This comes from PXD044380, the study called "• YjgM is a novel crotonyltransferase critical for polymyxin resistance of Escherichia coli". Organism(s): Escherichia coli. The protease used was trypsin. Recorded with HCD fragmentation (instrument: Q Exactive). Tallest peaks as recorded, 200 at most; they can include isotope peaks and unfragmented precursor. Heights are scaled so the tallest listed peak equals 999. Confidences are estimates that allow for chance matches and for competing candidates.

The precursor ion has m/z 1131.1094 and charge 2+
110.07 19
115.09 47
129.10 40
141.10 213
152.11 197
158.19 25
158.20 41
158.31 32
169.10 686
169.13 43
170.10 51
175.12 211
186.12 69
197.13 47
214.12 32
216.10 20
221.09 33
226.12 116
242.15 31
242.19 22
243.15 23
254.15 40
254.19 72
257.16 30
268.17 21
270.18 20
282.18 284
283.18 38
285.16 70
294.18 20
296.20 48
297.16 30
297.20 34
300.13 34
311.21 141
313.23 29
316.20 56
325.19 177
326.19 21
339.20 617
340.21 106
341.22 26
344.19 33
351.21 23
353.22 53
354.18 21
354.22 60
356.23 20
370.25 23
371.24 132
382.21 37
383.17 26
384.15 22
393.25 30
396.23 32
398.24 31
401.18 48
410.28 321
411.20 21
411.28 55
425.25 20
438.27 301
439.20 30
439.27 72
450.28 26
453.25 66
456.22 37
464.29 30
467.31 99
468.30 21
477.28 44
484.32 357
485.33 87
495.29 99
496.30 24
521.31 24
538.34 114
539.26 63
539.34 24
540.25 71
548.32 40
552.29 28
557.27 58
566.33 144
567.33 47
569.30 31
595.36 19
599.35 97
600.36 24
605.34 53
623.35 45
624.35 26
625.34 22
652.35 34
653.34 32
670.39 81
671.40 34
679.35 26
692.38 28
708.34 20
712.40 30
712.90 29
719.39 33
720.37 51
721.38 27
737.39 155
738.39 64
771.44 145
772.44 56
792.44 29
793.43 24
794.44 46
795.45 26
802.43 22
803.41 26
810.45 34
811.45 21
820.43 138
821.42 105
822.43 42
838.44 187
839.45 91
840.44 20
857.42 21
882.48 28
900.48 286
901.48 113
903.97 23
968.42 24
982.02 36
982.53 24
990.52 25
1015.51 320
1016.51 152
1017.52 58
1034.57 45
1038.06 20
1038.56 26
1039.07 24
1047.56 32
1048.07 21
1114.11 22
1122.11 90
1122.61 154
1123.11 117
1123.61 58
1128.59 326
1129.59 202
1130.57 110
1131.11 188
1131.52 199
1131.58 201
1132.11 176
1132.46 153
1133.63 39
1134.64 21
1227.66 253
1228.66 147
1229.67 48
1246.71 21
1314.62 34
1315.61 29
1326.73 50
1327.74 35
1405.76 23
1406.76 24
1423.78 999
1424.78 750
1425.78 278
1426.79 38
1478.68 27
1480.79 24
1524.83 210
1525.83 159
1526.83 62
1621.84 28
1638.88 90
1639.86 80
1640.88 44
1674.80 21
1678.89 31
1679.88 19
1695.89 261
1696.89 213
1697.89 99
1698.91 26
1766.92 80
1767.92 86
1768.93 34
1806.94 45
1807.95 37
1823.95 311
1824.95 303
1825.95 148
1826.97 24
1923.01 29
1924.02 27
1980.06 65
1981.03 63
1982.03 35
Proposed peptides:
- PAIGVGAGNTPVVIDETADIK(+68.03)R: 0.90
Mods: crotonylation on K21
Molecular formula: C99H165N27O33
Calculated monoisotopic mass: 2260.2063 Da
Intensity explained: 76%
Bond coverage: 20 of 21
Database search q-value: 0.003
Protein match: Bifunctional aldehyde-alcohol dehydrogenase AdhE (adhE, P0A9Q8)
Position in protein: 208-229
Residues whose order the peaks leave open: P1-A2
Assignments: a2 = 141.10 | b2 = 169.10 | PV-CO internal = 169.13 | b2 isotope = 170.10 | y1 = 175.12 | PV internal = 197.13 | GVG internal = 214.12 | NT internal = 216.10 | AIG internal = 242.15 | a3 = 254.19 | IGV internal = 270.18 | b3 = 282.18 | b3 isotope = 283.18 | GVGA internal = 285.16 | PVV internal = 296.20 | GAGN internal = 300.13 | a4 = 311.21 | b4 = 339.20 | b4 isotope = 340.21 | AIGV internal = 341.22 | y2-NH3 = 354.22 | y2 = 371.24 | a5 = 410.28 | a5 isotope = 411.28 | b5 = 438.27 | b5 isotope = 439.27 | b6-H2O = 477.28 | y3 = 484.32 | y3 isotope = 485.33 | b6 = 495.29 | b6 isotope = 496.30 | a7 = 538.34 | a7 isotope = 539.34 | b7-H2O = 548.32 | b7 = 566.33 | b7 isotope = 567.33 | a8 = 595.36 | y4 = 599.35 | y4 isotope = 600.36 | b8-H2O = 605.34 | b8 = 623.35 | b8 isotope = 624.35 | y5 = 670.39 | y5 isotope = 671.40 | y12++ = 712.40 | y12++ isotope = 712.90 | b9-H2O = 719.39 | b9-NH3 = 720.37 | b9-NH3 isotope = 721.38 | b9 = 737.39 | y6 = 771.44 | y6 isotope = 772.44 | a10 = 810.45 | a10 isotope = 811.45 | b10-H2O = 820.43 | b10 = 838.44 | b10 isotope = 839.45 | b10 2nd isotope = 840.44 | y7-H2O = 882.48 | y7 = 900.48 | y7 isotope = 901.48 | y17-NH3++ = 903.97 | y19++ = 990.52 | y8 = 1015.51 | y8 isotope = 1016.51 | y8 2nd isotope = 1017.52 | b12 = 1034.57 | y20-H2O++ = 1038.06 | y20-H2O++ isotope = 1038.56 | y20-H2O++ 2nd isotope = 1039.07 | p-H2O++ = 1122.11 | p-NH3++ = 1122.61 | p-NH3++ isotope = 1123.11 | p-NH3++ 2nd isotope = 1123.61 | y9 = 1128.59 | y9 isotope = 1129.59 | p++ = 1131.11 | b13 = 1133.63 | b13 isotope = 1134.64 | y10 = 1227.66 | y10 isotope = 1228.66 | y10 2nd isotope = 1229.67 | b14 = 1246.71 | y11 = 1326.73 | y11 isotope = 1327.74 | y12-H2O = 1405.76 | y12-NH3 = 1406.76 | y12 = 1423.78 | y12 isotope = 1424.78 | y12 2nd isotope = 1425.78 | y12 3rd isotope = 1426.79 | y13 = 1524.83 | y13 isotope = 1525.83 | y13 2nd isotope = 1526.83 | y14-NH3 = 1621.84 | y14 = 1638.88 | y15 = 1695.89 | y15 isotope = 1696.89 | y15 2nd isotope = 1697.89 | y15 3rd isotope = 1698.91 | y16 = 1766.92 | y16 isotope = 1767.92 | y16 2nd isotope = 1768.93 | y17 = 1823.95 | y17 isotope = 1824.95 | y17 2nd isotope = 1825.95 | y17 3rd isotope = 1826.97 | y18 = 1923.01 | y18 isotope = 1924.02 | y19 = 1980.06